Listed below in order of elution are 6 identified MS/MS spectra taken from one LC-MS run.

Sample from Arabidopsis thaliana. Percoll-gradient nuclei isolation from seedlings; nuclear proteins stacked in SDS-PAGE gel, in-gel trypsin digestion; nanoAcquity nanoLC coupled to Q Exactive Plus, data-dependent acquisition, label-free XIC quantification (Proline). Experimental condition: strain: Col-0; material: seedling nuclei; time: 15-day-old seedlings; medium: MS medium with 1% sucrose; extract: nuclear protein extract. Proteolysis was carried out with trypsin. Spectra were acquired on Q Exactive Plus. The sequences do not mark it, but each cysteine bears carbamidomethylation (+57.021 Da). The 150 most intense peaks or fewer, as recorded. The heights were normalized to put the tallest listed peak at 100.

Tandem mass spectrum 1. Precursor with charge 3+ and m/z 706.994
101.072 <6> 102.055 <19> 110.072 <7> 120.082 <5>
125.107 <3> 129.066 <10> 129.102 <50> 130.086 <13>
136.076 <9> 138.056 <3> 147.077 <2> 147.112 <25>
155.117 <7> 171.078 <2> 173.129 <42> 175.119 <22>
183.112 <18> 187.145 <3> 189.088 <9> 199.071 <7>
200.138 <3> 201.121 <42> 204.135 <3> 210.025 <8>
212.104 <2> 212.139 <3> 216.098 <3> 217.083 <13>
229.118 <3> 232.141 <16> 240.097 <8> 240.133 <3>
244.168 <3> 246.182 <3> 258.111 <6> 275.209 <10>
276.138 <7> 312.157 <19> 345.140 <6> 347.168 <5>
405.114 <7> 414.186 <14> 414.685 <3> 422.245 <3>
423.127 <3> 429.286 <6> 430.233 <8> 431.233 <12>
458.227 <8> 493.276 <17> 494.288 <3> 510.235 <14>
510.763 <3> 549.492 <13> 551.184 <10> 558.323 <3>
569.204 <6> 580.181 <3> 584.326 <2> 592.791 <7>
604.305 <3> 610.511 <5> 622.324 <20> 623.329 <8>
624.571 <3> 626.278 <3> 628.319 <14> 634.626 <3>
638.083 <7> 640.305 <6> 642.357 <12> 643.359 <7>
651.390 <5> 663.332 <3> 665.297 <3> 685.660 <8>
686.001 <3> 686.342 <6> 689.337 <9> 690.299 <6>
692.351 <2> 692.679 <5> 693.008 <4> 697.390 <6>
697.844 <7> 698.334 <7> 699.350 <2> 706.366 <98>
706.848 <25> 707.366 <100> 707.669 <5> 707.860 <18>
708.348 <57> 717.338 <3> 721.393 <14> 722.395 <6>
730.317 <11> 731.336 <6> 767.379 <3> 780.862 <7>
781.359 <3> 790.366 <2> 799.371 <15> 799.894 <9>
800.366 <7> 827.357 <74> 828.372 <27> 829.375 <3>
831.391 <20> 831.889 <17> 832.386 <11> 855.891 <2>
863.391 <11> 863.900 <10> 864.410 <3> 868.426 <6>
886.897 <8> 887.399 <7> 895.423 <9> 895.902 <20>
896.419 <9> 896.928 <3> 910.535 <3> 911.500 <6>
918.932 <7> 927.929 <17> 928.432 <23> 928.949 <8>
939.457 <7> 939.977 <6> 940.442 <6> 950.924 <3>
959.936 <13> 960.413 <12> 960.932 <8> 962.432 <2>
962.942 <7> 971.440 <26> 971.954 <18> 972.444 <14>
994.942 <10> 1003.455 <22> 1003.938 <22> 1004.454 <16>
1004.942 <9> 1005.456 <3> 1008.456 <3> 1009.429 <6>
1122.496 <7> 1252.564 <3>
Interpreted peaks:
101.072  imm(Q)
102.055  imm(E)
129.102  y1-H2O
130.086  y1-NH3
136.076  imm(Y)
147.112  y1
173.129  a2
183.112  b2-H2O
201.121  b2
275.209  y2
312.157  b3-H2O
345.140  int. SEQ
422.245  y3
429.286  y4-CH4SO
430.233  a4
458.227  b4
493.276  y4
558.323  y5-CH4SO
604.305  y5-H2O
622.324  y5
623.329  y5 isotope
626.278  b10^2+
685.660  precursor-CH4SO^3+
686.001  precursor-CH4SO^3+ isotope
721.393  y6
722.395  y6 isotope
780.862  y12^2+
781.359  y12^2+ isotope
831.391  y13^2+
831.889  y13^2+ isotope
832.386  y13^2+ 2nd isotope
868.426  y7
886.897  y14-NH3^2+
887.399  y14-NH3^2+ isotope
895.423  y14^2+
927.929  y15-CH4SO^2+
928.432  y15-CH4SO^2+ isotope
950.924  y15-H2O^2+
959.936  y15^2+
994.942  y16-NH3^2+
1003.455  y16^2+
1122.496  b9
Likeliest peptide: LSEQTERYDEM[+15.9949]VEAM[+15.9949]KK (99%)
Share of listed intensity explained: 33%

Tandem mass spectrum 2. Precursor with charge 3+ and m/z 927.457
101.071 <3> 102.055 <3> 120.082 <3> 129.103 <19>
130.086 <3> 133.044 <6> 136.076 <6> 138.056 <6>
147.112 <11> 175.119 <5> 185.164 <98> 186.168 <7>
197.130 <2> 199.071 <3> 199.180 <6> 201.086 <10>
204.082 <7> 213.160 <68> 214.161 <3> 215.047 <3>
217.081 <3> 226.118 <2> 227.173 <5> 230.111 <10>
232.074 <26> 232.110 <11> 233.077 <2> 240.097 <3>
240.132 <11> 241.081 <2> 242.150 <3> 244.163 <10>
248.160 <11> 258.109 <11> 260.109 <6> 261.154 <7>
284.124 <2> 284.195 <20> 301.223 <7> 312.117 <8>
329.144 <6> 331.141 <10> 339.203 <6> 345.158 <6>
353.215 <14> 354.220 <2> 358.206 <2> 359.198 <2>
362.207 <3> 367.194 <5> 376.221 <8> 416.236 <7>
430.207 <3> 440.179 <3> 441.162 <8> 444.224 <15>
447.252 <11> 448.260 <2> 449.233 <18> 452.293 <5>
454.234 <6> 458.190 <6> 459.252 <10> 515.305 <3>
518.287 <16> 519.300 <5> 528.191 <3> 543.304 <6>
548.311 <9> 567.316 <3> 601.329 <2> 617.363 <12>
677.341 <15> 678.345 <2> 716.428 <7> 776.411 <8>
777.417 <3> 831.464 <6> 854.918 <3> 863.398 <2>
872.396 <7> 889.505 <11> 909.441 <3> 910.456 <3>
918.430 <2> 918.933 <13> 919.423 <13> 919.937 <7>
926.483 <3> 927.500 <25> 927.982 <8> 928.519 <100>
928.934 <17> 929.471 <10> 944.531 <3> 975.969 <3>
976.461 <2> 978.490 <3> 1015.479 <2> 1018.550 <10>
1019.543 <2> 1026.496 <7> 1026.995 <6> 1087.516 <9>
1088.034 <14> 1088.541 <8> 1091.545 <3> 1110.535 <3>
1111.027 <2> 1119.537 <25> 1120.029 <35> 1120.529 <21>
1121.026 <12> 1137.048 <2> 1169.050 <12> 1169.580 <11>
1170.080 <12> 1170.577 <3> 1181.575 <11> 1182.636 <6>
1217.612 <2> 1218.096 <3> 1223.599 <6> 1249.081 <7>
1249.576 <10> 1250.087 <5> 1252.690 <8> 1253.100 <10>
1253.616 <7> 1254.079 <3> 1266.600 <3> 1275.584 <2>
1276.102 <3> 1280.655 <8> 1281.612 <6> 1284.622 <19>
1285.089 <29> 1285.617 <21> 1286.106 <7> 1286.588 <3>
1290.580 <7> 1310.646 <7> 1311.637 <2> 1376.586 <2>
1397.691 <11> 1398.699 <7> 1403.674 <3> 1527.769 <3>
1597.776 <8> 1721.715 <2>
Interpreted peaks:
101.071  imm(Q)
102.055  imm(E)
129.103  y1-H2O
130.086  y1-NH3
133.044  imm(C(cam))
147.112  y1
185.164  a2
186.168  a2 isotope
201.086  int. EA
204.082  int. AC-CO
213.160  b2
214.161  b2 isotope
232.074  int. AC
233.077  int. AC isotope
240.097  int. EAG-H2O
242.150  int. VAA
248.160  y2
258.109  int. EAG
284.195  b3
331.141  int. ACV
345.158  int. IAC
358.206  y3-H2O
359.198  y3-NH3
376.221  y3
416.236  y8^2+
444.224  b4
447.252  y4
448.260  y4 isotope
518.287  y5
543.304  b5
617.363  y6
716.428  y7
831.464  y8
854.918  y16^2+
919.423  y17^2+
975.969  y18^2+
978.490  y9
1026.496  y19^2+
1026.995  y19^2+ isotope
1110.535  y21-H2O^2+
1119.537  y21^2+
1120.029  y21^2+ isotope
1120.529  y21^2+ 2nd isotope
1121.026  y21^2+ 3rd isotope
1169.050  y22^2+
1223.599  y12
1249.081  y23^2+
1249.576  y23^2+ isotope
1250.087  y23^2+ 2nd isotope
1275.584  y24-H2O^2+
1276.102  y24-NH3^2+
1284.622  y24^2+
1597.776  b15-NH3
Likeliest peptide: VIACVGETLEEREAGSTM[+15.9949]DVVAAQTK (99%)
Share of listed intensity explained: 46%

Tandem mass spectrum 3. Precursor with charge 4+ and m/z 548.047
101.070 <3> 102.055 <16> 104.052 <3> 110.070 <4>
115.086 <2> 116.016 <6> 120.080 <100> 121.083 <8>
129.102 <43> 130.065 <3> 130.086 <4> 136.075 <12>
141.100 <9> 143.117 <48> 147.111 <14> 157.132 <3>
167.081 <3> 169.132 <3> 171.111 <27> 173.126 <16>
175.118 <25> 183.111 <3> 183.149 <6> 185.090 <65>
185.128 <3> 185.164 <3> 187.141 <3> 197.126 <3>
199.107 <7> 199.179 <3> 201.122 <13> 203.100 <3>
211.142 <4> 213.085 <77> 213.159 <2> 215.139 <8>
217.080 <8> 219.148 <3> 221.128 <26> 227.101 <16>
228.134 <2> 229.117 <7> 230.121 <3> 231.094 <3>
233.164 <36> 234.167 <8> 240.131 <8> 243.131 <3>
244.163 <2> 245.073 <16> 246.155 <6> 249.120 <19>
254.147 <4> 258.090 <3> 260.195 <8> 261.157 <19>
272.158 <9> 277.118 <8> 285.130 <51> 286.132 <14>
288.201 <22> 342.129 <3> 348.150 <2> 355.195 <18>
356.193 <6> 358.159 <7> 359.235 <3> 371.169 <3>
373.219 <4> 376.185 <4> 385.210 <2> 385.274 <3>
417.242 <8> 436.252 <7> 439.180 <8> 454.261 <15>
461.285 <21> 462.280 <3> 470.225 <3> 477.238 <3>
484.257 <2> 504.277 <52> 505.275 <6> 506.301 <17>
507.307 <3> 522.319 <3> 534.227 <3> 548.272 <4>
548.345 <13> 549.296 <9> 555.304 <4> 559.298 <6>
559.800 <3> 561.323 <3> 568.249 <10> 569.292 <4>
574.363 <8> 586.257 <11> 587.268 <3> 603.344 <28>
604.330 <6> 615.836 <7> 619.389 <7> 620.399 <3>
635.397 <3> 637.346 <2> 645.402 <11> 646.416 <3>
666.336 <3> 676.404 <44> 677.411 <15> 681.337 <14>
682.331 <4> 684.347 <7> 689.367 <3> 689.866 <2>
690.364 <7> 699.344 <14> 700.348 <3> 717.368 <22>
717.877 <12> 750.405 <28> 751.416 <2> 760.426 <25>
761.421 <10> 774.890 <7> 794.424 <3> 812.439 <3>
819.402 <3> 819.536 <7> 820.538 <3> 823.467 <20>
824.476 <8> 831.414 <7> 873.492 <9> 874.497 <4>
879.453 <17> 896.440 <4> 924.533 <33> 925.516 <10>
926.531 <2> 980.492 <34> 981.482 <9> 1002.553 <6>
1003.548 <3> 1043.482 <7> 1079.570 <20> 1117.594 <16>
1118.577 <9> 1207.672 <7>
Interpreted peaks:
102.055  a1
120.080  imm(F)
121.083  imm(F) isotope
175.118  y1
240.131  b2-H2O
254.147  y7^3+
272.158  int. IGT
358.159  int. IDE
376.185  int. FID
461.285  y4
484.257  int. PCII
559.298  y10^2+
559.800  y10^2+ isotope
568.249  b5-H2O
574.363  y5
586.257  b5
615.836  y11^2+
645.402  y6
681.337  b6-H2O
682.331  b6-NH3
689.367  y12^2+
689.866  y12^2+ isotope
699.344  b6
700.348  b6 isotope
760.426  y7
794.424  b7-H2O
812.439  b7
1002.553  y9
1003.548  y9 isotope
1117.594  y10
Likeliest peptide: EKAPCIIFIDEIDAIGTKR (99%)
Share of listed intensity explained: 21%

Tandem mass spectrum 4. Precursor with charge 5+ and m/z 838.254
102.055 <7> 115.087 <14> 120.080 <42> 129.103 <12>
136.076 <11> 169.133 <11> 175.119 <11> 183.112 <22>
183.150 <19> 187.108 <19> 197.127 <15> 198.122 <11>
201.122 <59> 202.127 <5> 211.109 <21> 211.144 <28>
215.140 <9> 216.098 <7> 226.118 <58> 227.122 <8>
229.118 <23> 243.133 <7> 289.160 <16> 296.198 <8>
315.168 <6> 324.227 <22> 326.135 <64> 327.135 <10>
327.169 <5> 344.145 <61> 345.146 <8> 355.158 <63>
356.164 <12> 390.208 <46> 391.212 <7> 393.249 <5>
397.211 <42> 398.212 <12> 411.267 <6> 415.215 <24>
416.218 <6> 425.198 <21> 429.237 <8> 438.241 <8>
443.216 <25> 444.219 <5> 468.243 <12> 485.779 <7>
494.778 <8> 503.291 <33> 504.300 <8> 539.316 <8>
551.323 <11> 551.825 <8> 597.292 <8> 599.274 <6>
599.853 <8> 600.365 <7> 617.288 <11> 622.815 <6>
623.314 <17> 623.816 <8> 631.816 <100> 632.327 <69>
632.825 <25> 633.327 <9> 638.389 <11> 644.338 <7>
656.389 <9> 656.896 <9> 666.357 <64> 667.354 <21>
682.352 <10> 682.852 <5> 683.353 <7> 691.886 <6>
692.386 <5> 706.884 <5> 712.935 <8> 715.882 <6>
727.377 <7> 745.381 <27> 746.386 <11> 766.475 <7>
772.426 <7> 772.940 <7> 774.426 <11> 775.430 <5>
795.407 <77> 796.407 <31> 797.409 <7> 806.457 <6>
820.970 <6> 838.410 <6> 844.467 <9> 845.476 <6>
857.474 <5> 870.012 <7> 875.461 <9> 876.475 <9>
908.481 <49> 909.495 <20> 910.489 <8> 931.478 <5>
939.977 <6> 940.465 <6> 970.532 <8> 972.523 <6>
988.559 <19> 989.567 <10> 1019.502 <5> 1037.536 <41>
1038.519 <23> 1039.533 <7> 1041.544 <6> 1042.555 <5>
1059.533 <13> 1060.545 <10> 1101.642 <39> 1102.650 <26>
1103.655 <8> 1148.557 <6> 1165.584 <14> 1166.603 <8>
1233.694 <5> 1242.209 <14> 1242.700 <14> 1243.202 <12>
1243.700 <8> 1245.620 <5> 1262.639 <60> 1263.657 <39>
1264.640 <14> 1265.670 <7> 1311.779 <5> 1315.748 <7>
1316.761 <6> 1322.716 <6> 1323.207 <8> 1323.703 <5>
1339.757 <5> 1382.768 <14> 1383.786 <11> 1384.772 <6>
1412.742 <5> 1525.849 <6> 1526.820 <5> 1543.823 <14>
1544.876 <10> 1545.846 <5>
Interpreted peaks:
102.055  a1
120.080  imm(F)
136.076  imm(Y)
169.133  int. VP-CO
175.119  y1
183.150  int. LP-CO
197.127  int. VP
198.122  int. PQ-CO
201.122  a2
202.127  a2 isotope
211.109  b2-H2O
211.144  int. LP
215.140  int. TI
216.098  int. SQ
226.118  int. PQ
227.122  int. PQ isotope
229.118  b2
243.133  int. EI
289.160  y2
296.198  int. VPV
315.168  int. SQV
324.227  int. ILP
326.135  b3-H2O
327.135  b3-H2O isotope
327.169  int. TPQ
344.145  b3
345.146  b3 isotope
390.208  y3
391.212  y3 isotope
425.198  b4-H2O
443.216  b4
444.219  b4 isotope
468.243  int. PQEI
503.291  y4
504.300  y4 isotope
539.316  int. PLLSQ
597.292  int. PQEIE
622.815  y10-H2O^2+
623.314  y10-NH3^2+
623.816  y10-NH3^2+ isotope
631.816  y10^2+
638.389  int. PLLSQV
666.357  y5
682.352  y11^2+
682.852  y11^2+ isotope
683.353  y11^2+ 2nd isotope
706.884  b15-H2O^2+
715.882  b15^2+
745.381  y19^3+
772.426  b16^2+
795.407  y6
796.407  y6 isotope
797.409  y6 2nd isotope
820.970  b17^2+
908.481  y7
939.977  y16^2+
1019.502  y8-H2O
1037.536  y8
1148.557  y9-NH3
1165.584  y9
1245.620  y10-NH3
1262.639  y10
1265.670  y22-NH3^2+
1322.716  y23^2+
1323.207  y23^2+ isotope
1323.703  y23^2+ 2nd isotope
1412.742  b15-H2O
1525.849  b16-H2O
1526.820  y27-H2O^2+
1543.823  b16
Likeliest peptide: EVDVPVVGGHAGVTILPLLSQVKPPSSFTPQEIEYLTNR (99%)
Share of listed intensity explained: 58%

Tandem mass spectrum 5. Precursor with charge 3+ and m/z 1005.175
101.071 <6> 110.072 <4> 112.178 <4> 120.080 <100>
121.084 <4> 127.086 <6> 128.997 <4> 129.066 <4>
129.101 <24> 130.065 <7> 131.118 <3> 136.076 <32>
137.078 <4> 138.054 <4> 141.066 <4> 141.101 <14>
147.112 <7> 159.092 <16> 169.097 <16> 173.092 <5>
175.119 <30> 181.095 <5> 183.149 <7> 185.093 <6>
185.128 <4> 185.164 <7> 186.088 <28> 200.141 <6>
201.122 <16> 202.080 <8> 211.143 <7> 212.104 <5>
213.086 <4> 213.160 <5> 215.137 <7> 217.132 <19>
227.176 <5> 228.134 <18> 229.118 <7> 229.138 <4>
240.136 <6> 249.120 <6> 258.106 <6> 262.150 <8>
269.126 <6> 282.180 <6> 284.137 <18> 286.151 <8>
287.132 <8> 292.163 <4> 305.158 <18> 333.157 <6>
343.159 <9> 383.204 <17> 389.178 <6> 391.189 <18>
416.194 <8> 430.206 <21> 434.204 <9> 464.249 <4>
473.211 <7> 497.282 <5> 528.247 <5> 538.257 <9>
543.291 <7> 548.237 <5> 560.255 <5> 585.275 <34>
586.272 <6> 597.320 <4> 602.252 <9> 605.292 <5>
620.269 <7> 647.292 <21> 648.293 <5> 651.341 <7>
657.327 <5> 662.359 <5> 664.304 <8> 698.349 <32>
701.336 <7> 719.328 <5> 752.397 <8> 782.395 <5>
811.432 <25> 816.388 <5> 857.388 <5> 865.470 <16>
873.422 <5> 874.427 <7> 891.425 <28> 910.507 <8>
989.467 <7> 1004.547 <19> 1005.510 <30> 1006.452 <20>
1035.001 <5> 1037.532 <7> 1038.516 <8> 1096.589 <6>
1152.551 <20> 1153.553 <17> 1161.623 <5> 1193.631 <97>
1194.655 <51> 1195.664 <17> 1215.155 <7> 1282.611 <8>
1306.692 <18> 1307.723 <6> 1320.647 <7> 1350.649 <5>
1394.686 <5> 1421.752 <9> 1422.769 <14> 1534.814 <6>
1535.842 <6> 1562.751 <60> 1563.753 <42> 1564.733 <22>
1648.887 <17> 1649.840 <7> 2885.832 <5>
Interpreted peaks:
101.071  int. GA-CO
110.072  imm(H)
120.080  imm(F)
121.084  imm(F) isotope
129.066  int. GA
159.092  imm(W)
175.119  y1
183.149  int. IP-CO
185.164  int. LV-CO
186.088  b3
200.141  int. NL-CO
201.122  int. EV-CO
211.143  int. IP
213.160  int. LV
227.176  int. IL
228.134  int. NL
229.118  int. EV
229.138  int. NL isotope
284.137  y5-H2O^2+
286.151  y2-H2O
287.132  y2-NH3
305.158  a4
333.157  b4
343.159  int. NLD
391.189  y3
416.194  b5-H2O
434.204  b5
473.211  b6-H2O
528.247  y4
585.275  y5
597.320  y10^2+
602.252  b7-H2O
620.269  b7
698.349  y6
701.336  b8-H2O
719.328  b8
811.432  y7
865.470  y15-H2O^2+
910.507  y8
1096.589  y9
1193.631  y10
1421.752  y12
1534.814  y13
1648.887  y14
Likeliest peptide: GGAFTGEVSAEM[+15.9949]LVNLDIPWVILGHSER (99%)
Share of listed intensity explained: 44%

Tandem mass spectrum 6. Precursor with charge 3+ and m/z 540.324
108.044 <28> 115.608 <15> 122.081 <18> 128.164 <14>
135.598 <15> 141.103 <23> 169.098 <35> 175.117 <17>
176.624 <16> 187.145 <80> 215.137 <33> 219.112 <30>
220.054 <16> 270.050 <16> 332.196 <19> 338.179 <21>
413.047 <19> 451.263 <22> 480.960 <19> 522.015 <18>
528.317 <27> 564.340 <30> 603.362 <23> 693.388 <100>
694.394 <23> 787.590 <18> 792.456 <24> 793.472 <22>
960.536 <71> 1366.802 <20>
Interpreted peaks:
175.117  y1
187.145  a2
215.137  b2
219.112  int. AF
332.196  int. LAF
338.179  y2
451.263  y3
528.317  b5-H2O
564.340  y4
693.388  y5
694.394  y5 isotope
792.456  y6
960.536  y8
Likeliest peptide: TLAFLIPAVELLYR (99%)
Share of listed intensity explained: 60%